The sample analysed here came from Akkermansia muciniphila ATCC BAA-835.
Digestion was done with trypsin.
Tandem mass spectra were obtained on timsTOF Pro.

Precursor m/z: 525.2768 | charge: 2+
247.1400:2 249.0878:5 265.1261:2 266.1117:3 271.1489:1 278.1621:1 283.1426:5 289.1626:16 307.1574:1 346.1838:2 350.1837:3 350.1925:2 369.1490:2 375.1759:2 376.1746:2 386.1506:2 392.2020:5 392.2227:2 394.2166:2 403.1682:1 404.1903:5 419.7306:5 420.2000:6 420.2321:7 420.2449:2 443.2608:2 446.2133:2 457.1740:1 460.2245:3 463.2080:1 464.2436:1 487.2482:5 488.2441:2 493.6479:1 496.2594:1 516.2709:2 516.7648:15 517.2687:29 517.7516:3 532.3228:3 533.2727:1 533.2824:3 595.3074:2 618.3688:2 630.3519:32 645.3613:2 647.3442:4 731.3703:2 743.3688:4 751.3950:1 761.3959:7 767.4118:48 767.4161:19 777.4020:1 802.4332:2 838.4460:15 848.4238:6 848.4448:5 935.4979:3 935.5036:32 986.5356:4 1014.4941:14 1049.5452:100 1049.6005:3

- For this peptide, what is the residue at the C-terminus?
  Arginine (R)

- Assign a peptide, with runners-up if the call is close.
  #1 NPAHLLDNR | firm

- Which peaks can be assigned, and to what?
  [(1049.5452, "prec"), (630.3519, "y5"), (935.5036, "y8"), (517.2687, "y4"), (767.4161, "y6"), (289.1626, "y2"), (838.4460, "y7"), (516.7648, "prec-NH3 2+"), (761.3959, "b7"), (420.2000, "b4"), (392.2020, "a4"), (404.1903, "y3"), (419.7306, "y7 2+"), (283.1426, "b3"), (266.1117, "b3-NH3"), (533.2824, "b5"), (532.3228, "int. PAHLL"), (516.2709, "prec-H2O 2+"), (265.1261, "b3-H2O"), (403.1682, "b4-NH3"), (271.1489, "y2-H2O")]